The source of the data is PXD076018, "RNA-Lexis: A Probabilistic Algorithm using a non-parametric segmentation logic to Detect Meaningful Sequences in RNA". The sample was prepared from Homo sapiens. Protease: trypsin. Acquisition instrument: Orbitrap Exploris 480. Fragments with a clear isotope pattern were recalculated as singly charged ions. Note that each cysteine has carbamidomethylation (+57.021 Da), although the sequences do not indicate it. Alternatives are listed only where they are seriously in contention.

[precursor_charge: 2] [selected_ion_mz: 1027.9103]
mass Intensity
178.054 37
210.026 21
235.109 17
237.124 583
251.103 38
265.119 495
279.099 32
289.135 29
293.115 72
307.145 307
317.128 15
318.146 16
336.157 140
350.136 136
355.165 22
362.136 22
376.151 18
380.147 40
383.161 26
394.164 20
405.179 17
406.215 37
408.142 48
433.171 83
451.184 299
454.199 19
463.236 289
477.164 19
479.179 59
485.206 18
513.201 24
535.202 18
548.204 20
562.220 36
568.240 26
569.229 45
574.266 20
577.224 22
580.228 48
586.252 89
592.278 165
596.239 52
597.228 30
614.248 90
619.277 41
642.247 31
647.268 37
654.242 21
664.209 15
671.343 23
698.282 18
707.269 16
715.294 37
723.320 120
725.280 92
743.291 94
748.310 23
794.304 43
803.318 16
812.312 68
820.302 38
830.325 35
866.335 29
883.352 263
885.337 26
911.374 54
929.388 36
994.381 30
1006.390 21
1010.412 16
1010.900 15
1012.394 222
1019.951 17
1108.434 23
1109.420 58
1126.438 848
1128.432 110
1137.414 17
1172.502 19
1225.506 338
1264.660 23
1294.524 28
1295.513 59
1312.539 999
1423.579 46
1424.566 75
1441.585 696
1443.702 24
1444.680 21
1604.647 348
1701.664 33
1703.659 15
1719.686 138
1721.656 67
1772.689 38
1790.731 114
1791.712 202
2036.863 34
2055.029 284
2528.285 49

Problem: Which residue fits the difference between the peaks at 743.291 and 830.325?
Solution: Between the peaks lies a gap of 87.034, matching serine (S), for which the residue mass is 87.032.

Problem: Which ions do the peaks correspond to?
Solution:
307.145	y2
406.215	y3
463.236	y4
592.278	y5
723.320	y6
883.352	y7
1012.394	y8
1126.438	y9
1225.506	y10
1312.539	y11
1441.585	y12
1604.647	y13
1719.686	y14
265.119	b2
336.157	b3
451.184	b4
614.248	b5
743.291	b6
830.325	b7
929.388	b8
289.135	y2-18
574.266	y5-18
994.381	y8-18
1108.434	y9-18
1109.420	y9-17
1294.524	y11-18
1295.513	y11-17
1423.579	y12-18
1424.566	y12-17
1701.664	y14-18
1772.689	y15-18
318.146	b3-18
433.171	b4-18
596.239	b5-18
725.280	b6-18
812.312	b7-18
237.124	a2
586.252	a5
715.294	a6
235.109	internal YA
251.103	internal DY-28
279.099	internal DY
293.115	internal YE
317.128	internal GVC
350.136	internal YAD
362.136	internal YES-18
380.147	internal YES
408.142	internal DYE
479.179	internal ADYE
513.201	internal YADY

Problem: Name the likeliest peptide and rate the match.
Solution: TYADYESVNECMEGVCK
Confidence: firm

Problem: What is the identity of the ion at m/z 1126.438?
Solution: What appears at m/z 1126.438 is y9, namely the last 9 residues (NECMEGVCK), charge 1+.